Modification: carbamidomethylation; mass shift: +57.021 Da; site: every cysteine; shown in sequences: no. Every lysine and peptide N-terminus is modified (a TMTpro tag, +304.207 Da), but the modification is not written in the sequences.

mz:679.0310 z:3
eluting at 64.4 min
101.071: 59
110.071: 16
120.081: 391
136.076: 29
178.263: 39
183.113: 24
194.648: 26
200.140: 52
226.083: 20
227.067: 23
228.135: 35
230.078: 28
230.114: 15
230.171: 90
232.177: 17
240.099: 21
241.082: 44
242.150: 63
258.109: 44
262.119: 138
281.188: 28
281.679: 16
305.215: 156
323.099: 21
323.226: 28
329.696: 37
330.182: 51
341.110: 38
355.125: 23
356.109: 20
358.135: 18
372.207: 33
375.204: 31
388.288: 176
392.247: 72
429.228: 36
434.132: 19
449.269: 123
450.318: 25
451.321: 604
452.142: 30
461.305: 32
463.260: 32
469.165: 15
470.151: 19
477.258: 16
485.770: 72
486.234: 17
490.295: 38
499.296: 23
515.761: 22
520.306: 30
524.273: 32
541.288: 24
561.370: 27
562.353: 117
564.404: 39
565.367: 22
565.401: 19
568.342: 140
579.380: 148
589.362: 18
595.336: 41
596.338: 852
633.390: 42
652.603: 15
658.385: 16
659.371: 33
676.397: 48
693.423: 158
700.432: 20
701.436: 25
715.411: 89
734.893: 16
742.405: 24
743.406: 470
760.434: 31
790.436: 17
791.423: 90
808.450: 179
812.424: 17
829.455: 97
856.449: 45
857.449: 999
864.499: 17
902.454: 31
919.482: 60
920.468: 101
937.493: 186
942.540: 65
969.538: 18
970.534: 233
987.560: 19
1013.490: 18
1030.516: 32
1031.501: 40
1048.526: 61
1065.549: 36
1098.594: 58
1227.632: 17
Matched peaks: y1 = 451.32, y2 = 579.38, y3 = 693.42, y4 = 808.45, y5 = 937.49, y6 = 1065.55, b1 = 392.25, b2 = 449.27, b3 = 596.34, b4 = 743.41, b5 = 857.45, b6 = 970.53, b7 = 1098.59, b8 = 1227.63, y2-H2O = 561.37, y2-NH3 = 562.35, y2-NH3++ = 281.68, y3-NH3 = 676.40, y4-H2O = 790.44, y4-NH3 = 791.42, y5-H2O = 919.48, y5-NH3 = 920.47, y6-NH3 = 1048.53, y6-H2O++ = 524.27, a3 = 568.34, a4 = 715.41, a5 = 829.46, a6 = 942.54, int NL-CO = 200.14, int NL = 228.14, int DN = 230.08, int QE-CO = 230.11, int QE-H2O = 240.10, int LQ = 242.15, int QE = 258.11, int FN = 262.12, int DNQ = 358.14, int FNL = 375.20, immonium Q = 101.07, immonium F = 120.08, cleaved tag = 305.22
Hits:
1. SGFFNLQEDNQK | 99%
Mods: only the fixed ones; Intensity explained: 77%; Bonds covered: 11 of 11; Taxon: Mus musculus; Neutral mass: 2034.071 Da; Order not fixed by the main ion series: none

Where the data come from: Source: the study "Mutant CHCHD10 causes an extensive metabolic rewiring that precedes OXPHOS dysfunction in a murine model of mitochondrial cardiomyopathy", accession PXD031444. The sample analysed here came from Mus musculus. Sample conditions: material: heart. Proteins were digested with trypsin. MS2 spectra: HCD, acquired on Orbitrap Fusion Lumos.